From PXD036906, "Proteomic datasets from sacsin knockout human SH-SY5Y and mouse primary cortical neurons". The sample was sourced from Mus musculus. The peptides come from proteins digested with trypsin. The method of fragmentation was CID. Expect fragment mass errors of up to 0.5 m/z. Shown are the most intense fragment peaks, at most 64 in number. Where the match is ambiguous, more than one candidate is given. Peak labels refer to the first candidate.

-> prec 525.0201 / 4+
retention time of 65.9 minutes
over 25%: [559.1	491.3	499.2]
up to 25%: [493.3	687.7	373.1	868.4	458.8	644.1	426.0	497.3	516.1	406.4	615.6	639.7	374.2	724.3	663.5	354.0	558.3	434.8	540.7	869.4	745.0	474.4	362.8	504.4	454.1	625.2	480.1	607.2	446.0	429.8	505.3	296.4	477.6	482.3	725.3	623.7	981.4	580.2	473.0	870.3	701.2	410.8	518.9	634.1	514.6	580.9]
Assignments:
373.1 → y9+++
458.8 → y12+++
491.3 → b7++
559.1 → y9++
644.1 → y11++ or b10-H2O++
687.7 → y12++
868.4 → b6
869.4 → b6 isotope
Peptide: [TMT6plex]-YMTVSGLPEPC[Carbamidomethyl]IHHAR (good)
Modifications: a TMT 6/10/11-plex tag on the N-terminus and carbamidomethylation on C11 | Chemical formula: C89[13C]4H146N25[15N]O25S2 | Monoisotopic mass: 2096.0498 Da | Explained intensity: 62% | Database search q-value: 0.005 | Taxon: Mus musculus | Neutral mass: 2096.051 Da | Residues the ladder does not order: Y1-V4, S5-G6, P8-R16